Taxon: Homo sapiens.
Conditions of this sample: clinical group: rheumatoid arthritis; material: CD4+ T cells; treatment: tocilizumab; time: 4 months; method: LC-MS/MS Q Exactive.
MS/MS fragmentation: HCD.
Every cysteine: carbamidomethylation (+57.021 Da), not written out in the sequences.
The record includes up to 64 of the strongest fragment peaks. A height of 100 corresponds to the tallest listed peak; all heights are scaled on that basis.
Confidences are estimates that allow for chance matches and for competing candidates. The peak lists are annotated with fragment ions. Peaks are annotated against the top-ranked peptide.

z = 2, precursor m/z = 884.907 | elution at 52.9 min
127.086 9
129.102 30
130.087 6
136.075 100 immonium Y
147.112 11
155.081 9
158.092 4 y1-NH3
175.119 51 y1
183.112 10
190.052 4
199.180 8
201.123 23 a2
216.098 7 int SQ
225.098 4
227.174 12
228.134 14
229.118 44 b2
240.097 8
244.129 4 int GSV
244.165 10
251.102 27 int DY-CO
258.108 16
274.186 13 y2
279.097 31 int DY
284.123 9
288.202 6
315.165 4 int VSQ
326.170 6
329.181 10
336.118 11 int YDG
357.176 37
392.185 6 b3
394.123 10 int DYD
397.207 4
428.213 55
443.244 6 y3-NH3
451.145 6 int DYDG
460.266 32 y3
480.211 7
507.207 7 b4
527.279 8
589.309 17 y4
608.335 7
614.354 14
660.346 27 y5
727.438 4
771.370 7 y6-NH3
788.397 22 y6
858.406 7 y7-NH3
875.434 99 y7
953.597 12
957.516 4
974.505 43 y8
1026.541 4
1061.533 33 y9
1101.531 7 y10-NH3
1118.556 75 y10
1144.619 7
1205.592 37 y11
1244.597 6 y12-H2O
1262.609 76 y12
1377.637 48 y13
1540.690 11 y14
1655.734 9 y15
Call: IDYDGSGSVSQAEWVR
Probability correct: 99%
PTMs: none
Molecular formula: C76H113N21O28
Matched intensity: 73%
Cleavages seen: 15 of 15
Precursor neutral mass: 1767.799 Da